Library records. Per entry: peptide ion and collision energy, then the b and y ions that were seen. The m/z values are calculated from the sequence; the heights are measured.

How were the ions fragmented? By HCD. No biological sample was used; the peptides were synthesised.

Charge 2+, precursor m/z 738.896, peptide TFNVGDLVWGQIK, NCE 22
147.113 65 y1
249.123 260 b2
260.197 74 y2
363.166 360 b3
388.255 35 y3
445.277 243 y4
462.235 327 b4
519.256 38 b5
557.816 10 y10++
614.838 278 y11++
631.356 431 y5
634.283 52 b6
688.372 41 y12++
730.425 336 y6
747.367 63 b7
843.509 121 y7
846.436 86 b8
958.536 128 y8
1015.557 999 y9
1032.515 54 b9
1089.536 14 b10
1114.625 216 y10
1217.595 31 b11
1228.668 326 y11
1330.679 34 b12

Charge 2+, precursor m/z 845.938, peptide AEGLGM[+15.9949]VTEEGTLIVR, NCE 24
175.119 140 y1
201.087 69 b2
258.108 261 b3
274.187 200 y2
371.193 117 b4
387.271 188 y3
428.214 48 b5
500.355 74 y4
558.817 7 y10++
575.249 169 b6
601.403 62 y5
632.334 34 y11++
658.425 312 y6
660.845 81 y12++
674.318 260 b7
717.387 89 y13++
745.898 455 y14++
775.365 77 b8
787.467 269 y7
810.419 57 y15++
904.408 63 b9
916.510 334 y8
1017.557 999 y9
1033.451 71 b10
1090.472 12 b11
1116.626 444 y10
1191.520 21 b12
1263.661 166 y11
1304.604 45 b13
1320.683 530 y12
1417.688 53 b14
1433.767 12 y13
1490.788 31 y14
1516.756 25 b15

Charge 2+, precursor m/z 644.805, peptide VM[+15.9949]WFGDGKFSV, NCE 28
118.086 39 y1
205.118 136 y2
247.111 941 b2
352.187 46 y3
433.190 278 b3
480.282 51 y4
521.753 43 y9++
537.303 152 y5
542.750 31 b9++
580.259 53 b4
586.266 32 b10++
595.271 113 y10++
652.330 144 y6
709.352 572 y7
752.307 24 b6
856.420 501 y8
937.424 23 b8
1042.499 999 y9
1084.492 52 b9
1171.524 26 b10
1189.535 51 y10

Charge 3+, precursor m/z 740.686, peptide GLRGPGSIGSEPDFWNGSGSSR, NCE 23
175.119 11 y1
262.151 19 y2
313.174 5 b7++
327.214 24 b3
332.654 8 y7++
349.183 19 y3
369.716 19 b8++
384.235 27 b4
398.227 34 b9++
406.204 74 y4
425.694 48 y8++
441.743 60 b10++
493.237 58 y5
499.228 32 y9++
506.265 257 b11++
538.310 12 b6
550.258 241 y6
554.791 22 b12++
605.268 999 y11++
612.304 65 b13++
625.342 73 b7
664.301 388 y7
669.789 38 y12++
685.839 139 b14++
713.305 24 y13++
738.426 152 b8
741.816 40 y14++
778.878 129 b15++
795.447 83 b9
798.358 16 y15++
835.900 66 b16++
850.380 253 y8
882.479 101 b10
907.926 9 b18++
936.437 9 b19++
979.953 9 b20++
997.449 95 y9
1011.522 593 b11
1025.472 11 y20++
1112.476 58 y10
1209.528 476 y11
1223.601 43 b13
1338.571 19 y12
1370.670 48 b14
1425.603 9 y13
1482.624 18 y14
1556.749 8 b15